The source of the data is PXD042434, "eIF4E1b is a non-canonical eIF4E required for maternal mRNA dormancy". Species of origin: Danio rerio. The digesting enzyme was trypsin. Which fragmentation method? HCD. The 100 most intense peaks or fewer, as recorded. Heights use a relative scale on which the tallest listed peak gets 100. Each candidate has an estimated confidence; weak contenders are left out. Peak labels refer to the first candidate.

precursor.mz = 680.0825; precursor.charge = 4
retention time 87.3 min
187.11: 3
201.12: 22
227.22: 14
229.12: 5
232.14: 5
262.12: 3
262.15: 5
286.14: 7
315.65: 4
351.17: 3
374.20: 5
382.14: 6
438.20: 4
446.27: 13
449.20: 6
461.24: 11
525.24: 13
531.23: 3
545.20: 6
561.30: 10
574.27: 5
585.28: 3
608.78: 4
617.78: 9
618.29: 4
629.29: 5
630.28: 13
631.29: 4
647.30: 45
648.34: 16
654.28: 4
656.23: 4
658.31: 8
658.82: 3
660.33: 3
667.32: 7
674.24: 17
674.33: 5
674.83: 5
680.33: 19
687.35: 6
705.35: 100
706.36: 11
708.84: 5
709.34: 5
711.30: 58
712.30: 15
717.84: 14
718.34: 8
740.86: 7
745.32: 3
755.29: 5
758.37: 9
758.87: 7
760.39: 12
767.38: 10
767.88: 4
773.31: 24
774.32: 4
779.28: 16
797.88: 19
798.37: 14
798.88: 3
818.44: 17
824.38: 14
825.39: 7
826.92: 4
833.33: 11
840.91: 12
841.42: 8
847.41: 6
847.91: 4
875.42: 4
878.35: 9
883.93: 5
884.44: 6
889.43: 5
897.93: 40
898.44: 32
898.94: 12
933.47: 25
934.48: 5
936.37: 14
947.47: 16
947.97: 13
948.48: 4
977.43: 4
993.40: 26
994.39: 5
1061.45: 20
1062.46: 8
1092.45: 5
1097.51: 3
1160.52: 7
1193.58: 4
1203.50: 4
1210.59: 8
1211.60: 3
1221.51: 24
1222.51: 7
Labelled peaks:
ion	m/z
y3 +GM[Oxidation]K	351.17
y4 +S	438.20
y5 +S	525.24
y6 +E	654.28
y7 +G	711.30
y8 +I	824.38
b2 +SI	201.12
b10	1097.51
b11 +I	1210.59
b12++ +H	674.33
b13++ +S	717.84
b14++ +V	767.38
b15++ +F	840.91
b16++ +N	897.93
b17++ +V	947.47
y4-CH4SO	374.20
y5-CH4SO	461.24
y7-CH4SO	647.30
y8-CH4SO	760.39
b13-H2O++	708.84
b14-H2O++	758.37
b16-NH3++	889.43
b12++ 13C	674.83
b13-H2O++ 13C	709.34
y7 13C	712.30
b13++ 13C	718.34
b14-H2O++ 13C	758.87
b14++ 13C	767.88
y8 13C	825.39
b15++ 13C	841.42
b16++ 13C	898.44
b16++ 13C2	898.94
b17++ 13C	947.97
b17++ 13C2	948.48
b11 13C	1211.60
Possible identities:
- SISAENPFHNIHSVFNVIGESSGM[Oxidation]K (prob. 0.99)
Modified residues: oxidation on M24
Calculated mass: 2716.2915 Da
Mass error: +3.4 ppm
Explained intensity: 40%
Cleavages seen: 14 of 24
From protein: Caprin-2 (caprin2, Q5RJ80)
Species: Danio rerio
Measured neutral mass: 2716.301 Da